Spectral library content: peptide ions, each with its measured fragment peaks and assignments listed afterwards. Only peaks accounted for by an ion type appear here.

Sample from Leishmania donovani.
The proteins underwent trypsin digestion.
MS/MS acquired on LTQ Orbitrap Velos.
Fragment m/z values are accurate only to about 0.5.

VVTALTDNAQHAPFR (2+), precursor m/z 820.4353
282.1 10 b3-H2O
419.2 71 y3
473.3 24 y4-NH3
490.3 68 y4
627.4 33 y5
628.2 12 y5 isotope
733.3 6 b14 2+
738.3 6 y6-NH3
755.4 33 y6
826.4 10 y7
867.4 6 b9-H2O
868.5 14 b9-NH3
940.5 75 y8
995.6 11 b10-H2O
1013.6 8 b10
1055.5 32 y9
1139.6 15 y10-NH3
1150.6 10 b11
1156.6 100 y10
1221.6 88 b12
1252.6 7 y11-NH3
1269.7 8 y11
1441.6 15 y13
How sure: near certain

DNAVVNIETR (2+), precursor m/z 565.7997
212.1 13 b2-H2O
230.1 64 b2
276.2 15 y2
283.1 44 b3-H2O
301.1 74 b3
383.2 24 b4-NH3
400.2 74 b4
405.2 30 y3
482.3 20 b5-NH3
499.4 35 b5
632.4 43 y5
714.4 17 y6-NH3
726.4 22 b7
731.4 100 y6
830.5 54 y7
901.5 24 y8
How sure: near certain

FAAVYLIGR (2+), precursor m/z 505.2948
157.0 12 y1-H2O
158.1 24 y1-NH3
175.0 63 y1
214.1 9 y2-H2O
219.1 19 b2
232.1 6 y2
262.1 16 a3
290.1 23 b3
345.2 19 y3
361.2 34 y6 2+ or a4
389.1 32 b4
441.3 5 y4-NH3
458.4 38 y4
552.4 15 b5
621.3 100 y5
665.4 24 b6
720.5 23 y6
791.4 41 y7
How sure: very likely

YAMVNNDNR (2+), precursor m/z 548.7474
175.1 27 y1
235.0 16 b2
289.1 88 y2
366.1 21 b3
404.0 20 y3
465.1 13 b4
518.3 23 y4
632.3 100 y5
731.4 34 y6
808.4 19 b7
862.3 61 y7
How sure: near certain

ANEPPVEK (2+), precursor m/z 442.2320
147.2 4 y1
186.1 39 b2
258.2 9 y2-H2O
276.1 8 y2
298.1 17 b3-NH3
315.2 44 b3
375.3 6 y3
394.2 8 b4-H2O
412.4 9 b4
472.3 19 y4
551.4 6 y5-H2O
569.3 100 y5
608.3 7 b6
698.5 60 y6
720.4 5 b7-NH3
How sure: near certain

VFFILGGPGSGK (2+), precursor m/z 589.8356
204.1 3 y2
219.0 11 a2
247.0 16 b2
291.1 4 y3
394.1 24 b3
445.2 11 y5
479.2 12 a4
502.2 29 y6
507.2 26 b4
541.3 3 y7-H2O
559.3 100 y7
592.4 8 a5
620.3 47 b5
649.4 4 a6
672.3 52 y8
677.4 23 b6
734.5 5 b7
785.4 19 y9
888.5 7 b9
932.6 35 y10
975.6 5 b10
How sure: near certain